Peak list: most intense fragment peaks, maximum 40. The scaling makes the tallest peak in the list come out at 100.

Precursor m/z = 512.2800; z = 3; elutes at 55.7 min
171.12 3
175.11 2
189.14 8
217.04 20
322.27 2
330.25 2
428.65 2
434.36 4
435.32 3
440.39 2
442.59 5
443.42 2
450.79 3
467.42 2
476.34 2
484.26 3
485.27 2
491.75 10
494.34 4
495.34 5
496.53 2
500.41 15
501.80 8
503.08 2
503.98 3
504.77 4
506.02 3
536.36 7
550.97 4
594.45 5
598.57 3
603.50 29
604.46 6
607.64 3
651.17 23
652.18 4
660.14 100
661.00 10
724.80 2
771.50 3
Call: SEIGRLDLDTLFR (confidence 99%)
Mods: none
Chemical formula: C67H111N19O22
Calculated monoisotopic mass: 1533.8151 Da
Share of listed intensity explained: 69%
Bond coverage: 7 of 12
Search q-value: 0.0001
Protein's organism: Trypanosoma brucei
Precursor neutral mass: 1533.818 Da
Residues whose order the peaks leave open: S1-E2, G4-D7, L8-D9
Assigned peaks: 660.14 y11^2; 603.50 y10^2; 651.17 y5 or y11-H2O^2; 217.04 b2; 500.41 b9^2; 491.75 b9-NH3^2 or b9-H2O^2; 189.14 a2; 536.36 y4; 550.97 b10^2; 771.50 b7; 322.27 y2; 330.25 b3; 175.11 y1

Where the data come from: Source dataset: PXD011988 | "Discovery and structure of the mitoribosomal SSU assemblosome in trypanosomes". Origin (species): Trypanosoma brucei brucei TREU927. Protease used: trypsin. MS/MS acquired on LTQ Orbitrap Elite. MS2 resolution: low (0.5 m/z tolerance).